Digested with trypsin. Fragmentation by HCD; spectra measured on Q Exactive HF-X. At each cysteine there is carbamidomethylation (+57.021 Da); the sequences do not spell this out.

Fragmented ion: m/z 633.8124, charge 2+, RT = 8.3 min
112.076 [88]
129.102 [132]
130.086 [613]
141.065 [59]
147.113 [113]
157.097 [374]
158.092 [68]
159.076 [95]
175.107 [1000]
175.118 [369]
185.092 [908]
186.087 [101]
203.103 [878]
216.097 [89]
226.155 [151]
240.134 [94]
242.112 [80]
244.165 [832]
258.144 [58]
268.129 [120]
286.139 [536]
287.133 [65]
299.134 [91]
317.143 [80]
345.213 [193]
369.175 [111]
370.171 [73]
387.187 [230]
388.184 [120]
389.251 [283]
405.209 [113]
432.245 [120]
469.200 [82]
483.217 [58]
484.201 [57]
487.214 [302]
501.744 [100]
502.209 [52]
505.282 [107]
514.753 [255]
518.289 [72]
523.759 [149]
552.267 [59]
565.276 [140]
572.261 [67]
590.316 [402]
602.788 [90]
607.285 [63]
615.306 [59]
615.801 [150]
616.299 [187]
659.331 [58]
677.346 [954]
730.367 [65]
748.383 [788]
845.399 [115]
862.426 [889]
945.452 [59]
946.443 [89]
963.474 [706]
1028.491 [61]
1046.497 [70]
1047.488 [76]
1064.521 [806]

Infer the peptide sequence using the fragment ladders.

The precursor is at m/z 633.8124, its charge is 2+, and its neutral mass is 1265.610 Da.

The y series is read from the C-terminus and starts from water plus a proton (19.018):
y1 147.113: +128.095 = K
y2 244.165: +97.052 = P
y3 345.213: +101.048 = T
y4 432.245: +87.032 = S
y6 590.316: +158.071 = maybe A + S, or G + T; order not shown
y7 677.346: +87.030 = S
y8 748.383: +71.037 = A
y9 862.426: +114.043 = N
y10 963.474: +101.048 = T
y11 1064.521: +101.047 = T
Subtract the last y ion from the whole peptide (MH+): 202.10 = maybe A + M, or T + T; order not shown

Combined: {202.10}TTNAS{158.071}STPK. These steps give only the mass of each gap.

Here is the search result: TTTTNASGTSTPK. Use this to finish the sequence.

TT accounts for the 202.10 gap (calc. 202.095).
GT accounts for the 158.071 gap (calc. 158.069).
Peptide mass: 1265.610 Da (calculated).

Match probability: 99%
Labelled peaks: 129.102 [y1-H2O]; 130.086 [y1-NH3]; 141.065 [int. AS-H2O]; 147.113 [y1]; 158.092 [int. NA-CO]; 159.076 [int. AS]; 175.107 [a2]; 185.092 [b2-H2O]; 186.087 [int. NA]; 203.103 [b2]; 216.097 [int. TN]; 226.155 [y2-H2O]; 244.165 [y2]; 286.139 [b3-H2O]; 287.133 [int. TNA]; 299.134 [int. TTN-H2O]; 317.143 [int. TTN]; 345.213 [y3]; 387.187 [b4-H2O]; 388.184 [int. TTNA]; 432.245 [y4]; 502.209 [b5-NH3]; 523.759 [y11-H2O(2+)]; 572.261 [b6-H2O]; 590.316 [y6]; 659.331 [y7-H2O]; 677.346 [y7]; 730.367 [y8-H2O]; 748.383 [y8]; 845.399 [y9-NH3]; 862.426 [y9]; 946.443 [y10-NH3]; 963.474 [y10]; 1047.488 [y11-NH3]; 1064.521 [y11]